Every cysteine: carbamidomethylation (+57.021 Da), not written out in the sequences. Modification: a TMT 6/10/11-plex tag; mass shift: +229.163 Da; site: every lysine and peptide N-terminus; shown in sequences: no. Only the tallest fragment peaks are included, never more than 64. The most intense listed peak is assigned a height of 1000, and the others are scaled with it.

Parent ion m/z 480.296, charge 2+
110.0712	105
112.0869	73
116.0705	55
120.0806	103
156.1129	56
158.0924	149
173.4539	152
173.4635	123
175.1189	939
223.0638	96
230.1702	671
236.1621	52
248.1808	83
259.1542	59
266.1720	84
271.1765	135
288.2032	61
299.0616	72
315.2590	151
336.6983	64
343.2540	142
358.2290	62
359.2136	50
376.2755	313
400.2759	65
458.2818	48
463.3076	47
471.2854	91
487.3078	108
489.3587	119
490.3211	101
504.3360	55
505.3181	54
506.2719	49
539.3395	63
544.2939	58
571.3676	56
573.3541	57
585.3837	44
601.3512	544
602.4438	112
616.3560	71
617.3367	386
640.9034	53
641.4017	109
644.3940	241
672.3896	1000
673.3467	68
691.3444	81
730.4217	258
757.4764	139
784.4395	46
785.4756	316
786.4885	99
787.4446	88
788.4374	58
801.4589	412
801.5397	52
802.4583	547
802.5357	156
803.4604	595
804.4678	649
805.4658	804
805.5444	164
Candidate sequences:
* IGSNALR - 99%
Formula: C38[13C]4H75N12[15N]O12
Calculated mass: 958.5763 Da
Matched intensity: 44%
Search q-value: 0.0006
Taxon: Homo sapiens
Precursor neutral mass: 958.577 Da
Residues whose order the peaks leave open: none
Ions assigned: 175.1189 = y1 | 288.2032 = y2 | 617.3367 = y6 | 343.2540 = b1 | 400.2759 = b2 | 487.3078 = b3 | 601.3512 = b4 | 672.3896 = b5 | 785.4756 = b6 | 158.0924 = y1-17 | 271.1765 = y2-17 | 315.2590 = a1 | 573.3541 = a4 | 644.3940 = a5 | 757.4764 = a6 | 471.2854 = parent-18^2 | 112.0869 = imm. R-17 | 230.1702 = cleaved tag

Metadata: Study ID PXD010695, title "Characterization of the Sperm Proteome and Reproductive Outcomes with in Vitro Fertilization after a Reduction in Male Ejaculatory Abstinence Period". The sample analysed here came from Homo sapiens. Digested with trypsin. The instrument was Orbitrap Fusion, and the fragmentation method was HCD.